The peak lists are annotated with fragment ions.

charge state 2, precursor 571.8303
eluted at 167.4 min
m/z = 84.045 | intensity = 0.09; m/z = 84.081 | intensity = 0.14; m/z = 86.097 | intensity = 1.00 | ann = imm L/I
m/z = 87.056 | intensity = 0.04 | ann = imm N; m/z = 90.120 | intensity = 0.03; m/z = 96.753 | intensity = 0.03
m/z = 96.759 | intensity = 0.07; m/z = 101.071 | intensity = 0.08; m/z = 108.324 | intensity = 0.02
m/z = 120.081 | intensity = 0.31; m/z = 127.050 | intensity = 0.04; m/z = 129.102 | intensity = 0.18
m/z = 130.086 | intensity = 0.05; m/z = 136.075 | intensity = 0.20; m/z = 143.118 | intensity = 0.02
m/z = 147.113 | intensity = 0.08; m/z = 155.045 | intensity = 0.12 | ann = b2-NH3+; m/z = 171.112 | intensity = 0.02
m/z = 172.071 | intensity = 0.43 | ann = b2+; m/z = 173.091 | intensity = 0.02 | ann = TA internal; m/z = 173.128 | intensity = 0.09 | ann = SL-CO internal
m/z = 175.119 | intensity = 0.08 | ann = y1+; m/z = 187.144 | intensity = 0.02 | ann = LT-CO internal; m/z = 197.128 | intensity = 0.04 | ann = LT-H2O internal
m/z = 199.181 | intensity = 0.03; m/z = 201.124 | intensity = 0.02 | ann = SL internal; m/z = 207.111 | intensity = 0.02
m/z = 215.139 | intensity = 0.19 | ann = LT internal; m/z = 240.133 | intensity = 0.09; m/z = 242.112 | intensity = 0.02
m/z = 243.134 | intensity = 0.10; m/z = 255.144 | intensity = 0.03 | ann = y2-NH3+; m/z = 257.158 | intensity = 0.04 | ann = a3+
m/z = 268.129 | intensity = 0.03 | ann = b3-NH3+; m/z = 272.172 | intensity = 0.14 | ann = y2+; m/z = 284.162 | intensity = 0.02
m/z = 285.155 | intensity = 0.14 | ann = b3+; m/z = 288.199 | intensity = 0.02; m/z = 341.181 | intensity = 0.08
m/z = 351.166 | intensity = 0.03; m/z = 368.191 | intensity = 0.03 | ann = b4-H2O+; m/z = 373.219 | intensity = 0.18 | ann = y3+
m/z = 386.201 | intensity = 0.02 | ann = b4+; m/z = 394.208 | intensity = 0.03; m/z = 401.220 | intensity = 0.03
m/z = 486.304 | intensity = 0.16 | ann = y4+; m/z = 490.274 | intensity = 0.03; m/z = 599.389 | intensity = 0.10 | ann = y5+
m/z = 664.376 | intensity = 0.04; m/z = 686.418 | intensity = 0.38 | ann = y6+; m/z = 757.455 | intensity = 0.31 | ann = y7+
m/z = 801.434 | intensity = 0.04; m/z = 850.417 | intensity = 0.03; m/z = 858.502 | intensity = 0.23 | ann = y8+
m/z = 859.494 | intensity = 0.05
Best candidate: GNLTASLITPR (very strong)
Modified residues: none
Calculated monoisotopic mass: 1141.6455 Da
Error: +0.5 ppm
Share of listed intensity explained: 66%
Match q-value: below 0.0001
Protein: Calponin-homology (CH) domain-containing protein (TRIADDRAFT_62084, B3SCS9)
Position in protein: 2873-2883
Residues whose order the peaks leave open: G1-N2

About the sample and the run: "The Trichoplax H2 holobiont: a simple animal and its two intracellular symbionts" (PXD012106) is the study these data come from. The sample derives from Trichoplax sp. H2. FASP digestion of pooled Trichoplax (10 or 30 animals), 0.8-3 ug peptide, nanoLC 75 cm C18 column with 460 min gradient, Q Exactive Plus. Sample details: material: whole animals. The digesting enzyme was trypsin. The spectra were recorded with HCD fragmentation.